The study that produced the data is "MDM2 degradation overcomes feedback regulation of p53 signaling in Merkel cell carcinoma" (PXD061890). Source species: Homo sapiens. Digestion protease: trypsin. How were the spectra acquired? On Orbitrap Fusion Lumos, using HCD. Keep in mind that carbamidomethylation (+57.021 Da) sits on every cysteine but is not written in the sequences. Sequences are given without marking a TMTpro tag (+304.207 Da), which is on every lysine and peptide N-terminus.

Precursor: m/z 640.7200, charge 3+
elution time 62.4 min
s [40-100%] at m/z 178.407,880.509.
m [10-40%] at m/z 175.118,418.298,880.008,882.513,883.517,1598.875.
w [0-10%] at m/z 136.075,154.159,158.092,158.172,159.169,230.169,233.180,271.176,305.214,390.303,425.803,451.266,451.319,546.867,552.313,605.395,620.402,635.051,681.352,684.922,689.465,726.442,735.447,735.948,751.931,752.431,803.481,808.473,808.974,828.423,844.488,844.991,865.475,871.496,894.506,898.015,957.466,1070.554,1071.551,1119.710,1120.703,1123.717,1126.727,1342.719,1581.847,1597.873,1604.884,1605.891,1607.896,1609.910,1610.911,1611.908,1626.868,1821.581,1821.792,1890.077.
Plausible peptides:
#1 IKLEFETYLR - near certain, 99%
Formula: C78[13C]14H148N16[15N]4O23
Mass error: +0.2 ppm
Intensity explained: 24%
Protein: DNA repair protein complementing XP-C cells (XPC, Q01831)
Observed mass: 1919.138 Da
Order not fixed by the main ion series: Y8-L9
Peak annotations:
mz,ion
136.075,imm. Y
158.092,y1-NH3
175.118,y1
271.176,y2-NH3
305.214,whole tag
390.303,a1
418.298,b1
425.803,b2++
451.266,y3
546.867,b4++
552.313,y4
620.402,b5++
635.051,precursor-NH3+++
681.352,y5
684.922,b6++
726.442,b7-H2O++
735.447,b7++
735.948,b7++ 13C
751.931,y9++
808.473,b8-NH3++
808.974,b8-NH3++ 13C
828.423,y6
957.466,y7
1070.554,y8